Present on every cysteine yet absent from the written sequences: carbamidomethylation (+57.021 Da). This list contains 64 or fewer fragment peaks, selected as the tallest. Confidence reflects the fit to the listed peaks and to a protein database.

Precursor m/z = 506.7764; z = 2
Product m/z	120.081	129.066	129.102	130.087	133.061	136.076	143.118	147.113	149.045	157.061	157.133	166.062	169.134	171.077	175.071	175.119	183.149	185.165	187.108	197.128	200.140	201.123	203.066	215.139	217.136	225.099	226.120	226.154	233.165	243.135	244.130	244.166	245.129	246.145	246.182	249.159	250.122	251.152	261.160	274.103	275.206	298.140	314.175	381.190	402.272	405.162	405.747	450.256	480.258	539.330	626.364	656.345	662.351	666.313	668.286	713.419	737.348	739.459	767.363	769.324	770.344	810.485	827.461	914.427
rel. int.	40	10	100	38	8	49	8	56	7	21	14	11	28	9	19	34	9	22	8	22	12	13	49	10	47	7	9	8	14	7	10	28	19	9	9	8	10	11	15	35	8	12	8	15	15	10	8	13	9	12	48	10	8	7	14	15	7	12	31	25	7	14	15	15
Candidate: SDAISHGVVK (99%)
Modifications: none
Calculated monoisotopic mass: 1011.5349 Da
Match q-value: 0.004
Observed mass: 1011.538 Da
Stretches of unproven order: S1-D2, G7-V8
Explained peaks:
mz,ion
147.113,y1
246.182,y2
402.272,y4
539.330,y5
626.364,y6
810.485,y8
405.747,y8++
203.066,b2
274.103,b3
767.363,b8
129.102,y1-H2O
130.087,y1-NH3
175.071,a2
381.190,int. SHGV

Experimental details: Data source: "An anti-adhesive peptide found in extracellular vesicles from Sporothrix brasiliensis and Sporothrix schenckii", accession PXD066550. Biological source: Sporothrix sp. The digesting enzyme was trypsin. Precursors were fragmented using HCD; instrument: Orbitrap Exploris 480.